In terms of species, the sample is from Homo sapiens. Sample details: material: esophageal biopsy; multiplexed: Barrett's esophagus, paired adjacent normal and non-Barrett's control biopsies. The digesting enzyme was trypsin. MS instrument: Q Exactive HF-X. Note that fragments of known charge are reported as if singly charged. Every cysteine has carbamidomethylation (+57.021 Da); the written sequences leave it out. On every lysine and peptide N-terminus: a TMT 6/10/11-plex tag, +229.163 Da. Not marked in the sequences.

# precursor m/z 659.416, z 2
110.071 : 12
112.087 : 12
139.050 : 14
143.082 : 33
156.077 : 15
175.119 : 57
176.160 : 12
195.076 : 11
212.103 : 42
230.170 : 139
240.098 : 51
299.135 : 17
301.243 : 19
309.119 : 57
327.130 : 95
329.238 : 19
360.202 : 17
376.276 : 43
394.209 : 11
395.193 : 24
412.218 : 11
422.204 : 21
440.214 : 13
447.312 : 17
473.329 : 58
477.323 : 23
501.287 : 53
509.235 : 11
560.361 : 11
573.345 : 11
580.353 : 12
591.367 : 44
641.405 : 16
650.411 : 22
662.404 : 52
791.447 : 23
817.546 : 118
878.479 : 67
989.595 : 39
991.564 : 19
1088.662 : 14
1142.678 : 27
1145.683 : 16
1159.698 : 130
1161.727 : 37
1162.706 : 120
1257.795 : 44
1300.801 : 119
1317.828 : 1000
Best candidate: VGDKIATR
Confidence: 85%
Close rivals: other [15%]
Mods: only the fixed ones | Chemical formula: C52[13C]8H106N14[15N]2O16 | Calculated mass: 1316.8182 Da | Matched intensity: 52% | Measured neutral mass: 1316.817 Da
Matched peaks:
110.071 : 12 "n/a"
112.087 : 12 "immonium R-NH3"
139.050 : 14 "n/a"
143.082 : 33 "n/a"
156.077 : 15 "n/a"
175.119 : 57 "y1"
176.160 : 12 "n/a"
195.076 : 11 "n/a"
212.103 : 42 "n/a"
230.170 : 139 "whole tag"
240.098 : 51 "n/a"
299.135 : 17 "n/a"
301.243 : 19 "a1"
309.119 : 57 "n/a"
327.130 : 95 "n/a"
329.238 : 19 "b1"
360.202 : 17 "n/a"
376.276 : 43 "n/a"
394.209 : 11 "n/a"
395.193 : 24 "n/a"
412.218 : 11 "n/a"
422.204 : 21 "n/a"
440.214 : 13 "n/a"
447.312 : 17 "n/a"
473.329 : 58 "n/a"
477.323 : 23 "n/a"
501.287 : 53 "b3"
509.235 : 11 "n/a"
560.361 : 11 "n/a"
573.345 : 11 "n/a"
580.353 : 12 "n/a"
591.367 : 44 "n/a"
641.405 : 16 "n/a"
650.411 : 22 "prec-H2O^2"
662.404 : 52 "n/a"
791.447 : 23 "n/a"
817.546 : 118 "y5"
878.479 : 67 "n/a"
989.595 : 39 "y7"
991.564 : 19 "n/a"
1088.662 : 14 "n/a"
1142.678 : 27 "n/a"
1145.683 : 16 "n/a"
1159.698 : 130 "n/a"
1161.727 : 37 "n/a"
1162.706 : 120 "n/a"
1257.795 : 44 "n/a"
1300.801 : 119 "n/a"
1317.828 : 1000 "prec"